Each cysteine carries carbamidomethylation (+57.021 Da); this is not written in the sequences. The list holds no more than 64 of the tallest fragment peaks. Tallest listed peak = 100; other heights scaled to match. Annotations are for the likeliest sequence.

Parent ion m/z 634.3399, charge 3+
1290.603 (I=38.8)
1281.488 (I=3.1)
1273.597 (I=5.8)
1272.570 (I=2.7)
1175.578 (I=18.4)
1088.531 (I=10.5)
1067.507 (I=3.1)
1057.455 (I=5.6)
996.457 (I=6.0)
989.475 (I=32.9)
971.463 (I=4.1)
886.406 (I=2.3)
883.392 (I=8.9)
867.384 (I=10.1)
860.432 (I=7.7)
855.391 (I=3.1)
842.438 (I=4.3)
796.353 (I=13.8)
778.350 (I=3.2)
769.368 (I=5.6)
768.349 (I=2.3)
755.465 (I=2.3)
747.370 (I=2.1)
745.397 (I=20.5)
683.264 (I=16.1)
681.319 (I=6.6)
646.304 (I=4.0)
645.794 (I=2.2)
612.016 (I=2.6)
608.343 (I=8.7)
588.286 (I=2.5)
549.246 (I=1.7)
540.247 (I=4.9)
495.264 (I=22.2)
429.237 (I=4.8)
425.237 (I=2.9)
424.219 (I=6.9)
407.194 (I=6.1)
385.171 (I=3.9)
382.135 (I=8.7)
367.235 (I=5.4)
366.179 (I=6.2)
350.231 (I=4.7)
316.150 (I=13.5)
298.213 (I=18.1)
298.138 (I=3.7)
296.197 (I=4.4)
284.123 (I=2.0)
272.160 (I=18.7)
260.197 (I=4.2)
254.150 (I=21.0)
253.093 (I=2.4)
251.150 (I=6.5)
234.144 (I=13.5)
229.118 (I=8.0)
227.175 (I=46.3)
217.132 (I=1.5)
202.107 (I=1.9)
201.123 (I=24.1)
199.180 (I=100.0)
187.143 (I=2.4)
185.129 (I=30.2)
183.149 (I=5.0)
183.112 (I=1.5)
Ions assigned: {"y2 +SK": 234.144, "y3 +W(+3.99)": 424.219, "y4 +A": 495.264, "y5 +L": 608.343, "y6 +H": 745.397, "y7 +D": 860.432, "y8 +E": 989.475, "y9 +V": 1088.531, "y10 +S": 1175.578, "y10++": 588.286, "y11 +D": 1290.603, "y11++": 645.794, "b2 +LI": 227.175, "b3 +A": 298.213, "y3-NH3": 407.194, "y8-H2O": 971.463, "y11-H2O": 1272.570, "a2": 199.180, "int. LS-H2O": 183.112, "int. IA": 185.129, "int. LS": 201.123, "int. ID": 229.118, "int. HL": 251.150, "int. DH": 253.093, "int. ALS-H2O": 254.150, "int. ALS": 272.160, "int. SID-H2O": 298.138, "int. SID": 316.150, "int. DHL": 366.179, "int. EDH": 382.135, "int. LSID": 429.237}
Rank 1: LIALSIDSVEDHLAW(+3.99)SK
Match confidence: 90%
Close rivals: none
Mods: oxidation to kynurenine on W15; Formula: C85H137N21O28; Theoretical neutral mass: 1899.9942 Da; From protein: Peroxiredoxin-6 (PRDX6, P30041); Protein's organism: Homo sapiens; Measured neutral mass: 1899.998 Da; Order taken from the database: L4-I6, S16-K17

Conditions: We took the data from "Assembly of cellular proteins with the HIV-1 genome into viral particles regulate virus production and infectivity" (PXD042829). The sample originates from Homo sapiens. Protein digestion was performed with trypsin. The instrument was Q Exactive. The peak lists were processed by MaxQuant, which moves fragments of known charge to their 1+ m/z.